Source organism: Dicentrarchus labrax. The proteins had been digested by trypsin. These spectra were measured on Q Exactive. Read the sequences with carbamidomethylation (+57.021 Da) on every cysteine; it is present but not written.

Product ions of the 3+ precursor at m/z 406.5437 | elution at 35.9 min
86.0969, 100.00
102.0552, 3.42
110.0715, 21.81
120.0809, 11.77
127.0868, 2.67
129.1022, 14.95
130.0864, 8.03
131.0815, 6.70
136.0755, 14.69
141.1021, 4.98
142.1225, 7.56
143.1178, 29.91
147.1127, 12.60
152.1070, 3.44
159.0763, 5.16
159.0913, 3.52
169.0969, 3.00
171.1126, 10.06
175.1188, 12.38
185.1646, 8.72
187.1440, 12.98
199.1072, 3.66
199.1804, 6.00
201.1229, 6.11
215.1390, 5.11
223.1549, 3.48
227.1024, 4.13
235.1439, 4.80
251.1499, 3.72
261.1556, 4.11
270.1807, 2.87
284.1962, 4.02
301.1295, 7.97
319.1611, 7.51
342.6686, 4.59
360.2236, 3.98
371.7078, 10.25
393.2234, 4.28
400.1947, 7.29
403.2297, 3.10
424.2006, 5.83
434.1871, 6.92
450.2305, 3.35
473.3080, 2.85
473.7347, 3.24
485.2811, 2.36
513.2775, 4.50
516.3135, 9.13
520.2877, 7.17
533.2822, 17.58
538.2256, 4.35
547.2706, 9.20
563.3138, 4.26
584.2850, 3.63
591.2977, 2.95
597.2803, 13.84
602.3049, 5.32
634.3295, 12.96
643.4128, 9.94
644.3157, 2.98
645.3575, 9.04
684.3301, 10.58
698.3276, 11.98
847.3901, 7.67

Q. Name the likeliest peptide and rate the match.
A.
- TGIVYHIDGDK, probability 99%

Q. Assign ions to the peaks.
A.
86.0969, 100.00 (imm. L/I)
102.0552, 3.42 (unknown)
110.0715, 21.81 (imm. H)
120.0809, 11.77 (unknown)
127.0868, 2.67 (unknown)
129.1022, 14.95 (y1-H2O)
130.0864, 8.03 (y1-NH3)
131.0815, 6.70 (a2)
136.0755, 14.69 (imm. Y)
141.1021, 4.98 (unknown)
142.1225, 7.56 (unknown)
143.1178, 29.91 (internal-GI-CO)
147.1127, 12.60 (y1)
152.1070, 3.44 (unknown)
159.0763, 5.16 (b2)
159.0913, 3.52 (unknown)
169.0969, 3.00 (unknown)
171.1126, 10.06 (internal-GI)
175.1188, 12.38 (unknown)
185.1646, 8.72 (unknown)
187.1440, 12.98 (unknown)
199.1072, 3.66 (unknown)
199.1804, 6.00 (unknown)
201.1229, 6.11 (unknown)
215.1390, 5.11 (unknown)
223.1549, 3.48 (internal-HI-CO)
227.1024, 4.13 (unknown)
235.1439, 4.80 (unknown)
251.1499, 3.72 (internal-HI)
261.1556, 4.11 (unknown)
270.1807, 2.87 (internal-GIV)
284.1962, 4.02 (unknown)
301.1295, 7.97 (internal-YH)
319.1611, 7.51 (y3)
342.6686, 4.59 (y6++)
360.2236, 3.98 (unknown)
371.7078, 10.25 (unknown)
393.2234, 4.28 (unknown)
400.1947, 7.29 (internal-VYH)
403.2297, 3.10 (unknown)
424.2006, 5.83 (y7++)
434.1871, 6.92 (y4)
450.2305, 3.35 (b8++)
473.3080, 2.85 (unknown)
473.7347, 3.24 (y8++)
485.2811, 2.36 (unknown)
513.2775, 4.50 (internal-IVYH)
516.3135, 9.13 (unknown)
520.2877, 7.17 (unknown)
533.2822, 17.58 (unknown)
538.2256, 4.35 (unknown)
547.2706, 9.20 (y5)
563.3138, 4.26 (unknown)
584.2850, 3.63 (unknown)
591.2977, 2.95 (unknown)
597.2803, 13.84 (unknown)
602.3049, 5.32 (unknown)
634.3295, 12.96 (unknown)
643.4128, 9.94 (unknown)
644.3157, 2.98 (unknown)
645.3575, 9.04 (unknown)
684.3301, 10.58 (y6)
698.3276, 11.98 (unknown)
847.3901, 7.67 (y7)

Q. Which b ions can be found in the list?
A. b2 and b8.

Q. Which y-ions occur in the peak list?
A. y1, y3, y4, y5, y6, y7 and y8.

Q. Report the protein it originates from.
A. Soluble calcium-activated nucleotidase 1 (cant1a, A0A8C4HDH8), residues 210 to 220.

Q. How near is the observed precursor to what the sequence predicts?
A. Expected m/z 406.5435; deviation +0.4 ppm.